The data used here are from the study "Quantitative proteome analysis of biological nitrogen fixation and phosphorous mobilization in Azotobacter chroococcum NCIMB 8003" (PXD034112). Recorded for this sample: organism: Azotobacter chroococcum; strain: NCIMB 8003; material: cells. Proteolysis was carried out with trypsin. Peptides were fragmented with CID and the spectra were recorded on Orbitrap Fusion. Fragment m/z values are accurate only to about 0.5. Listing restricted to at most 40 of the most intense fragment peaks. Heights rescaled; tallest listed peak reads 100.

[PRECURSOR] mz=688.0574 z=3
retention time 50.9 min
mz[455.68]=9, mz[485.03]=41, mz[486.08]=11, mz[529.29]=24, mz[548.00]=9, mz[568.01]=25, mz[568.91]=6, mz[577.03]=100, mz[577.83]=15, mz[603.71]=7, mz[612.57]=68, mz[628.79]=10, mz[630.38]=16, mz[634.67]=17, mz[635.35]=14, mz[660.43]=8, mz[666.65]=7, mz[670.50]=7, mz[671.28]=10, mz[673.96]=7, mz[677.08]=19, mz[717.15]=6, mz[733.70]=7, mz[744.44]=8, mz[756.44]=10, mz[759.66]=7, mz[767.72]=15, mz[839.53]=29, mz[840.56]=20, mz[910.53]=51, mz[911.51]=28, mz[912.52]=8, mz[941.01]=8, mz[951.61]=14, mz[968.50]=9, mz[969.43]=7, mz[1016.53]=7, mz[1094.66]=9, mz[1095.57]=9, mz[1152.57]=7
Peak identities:
| m/z | ion |
|---|---|
| 485.03 | y(8)^2 |
| 529.29 | y(4) |
| 548.00 | b(10)^2 |
| 568.01 | y(10)-H2O^2 |
| 577.03 | y(10)^2 |
| 612.57 | y(11)^2 |
| 630.38 | y(5) |
| 717.15 | b(13)^2 |
| 733.70 | y(13)^2 |
| 767.72 | b(14)^2 |
| 839.53 | b(7) |
| 840.56 | b(7) M+1 |
| 910.53 | b(8) or y(16)^2 |
| 968.50 | y(8) |
| 969.43 | y(8) M+1 |
| 1094.66 | b(10) |
| 1152.57 | y(10) |
Plausible peptides:
#1 NQKLIEIAPSPQLTPEQR (0.90)
Calculated mass: 2061.1219 Da | Error: +13.8 ppm | Matched intensity: 64% | Backbone bonds with an ion: 6 of 17 | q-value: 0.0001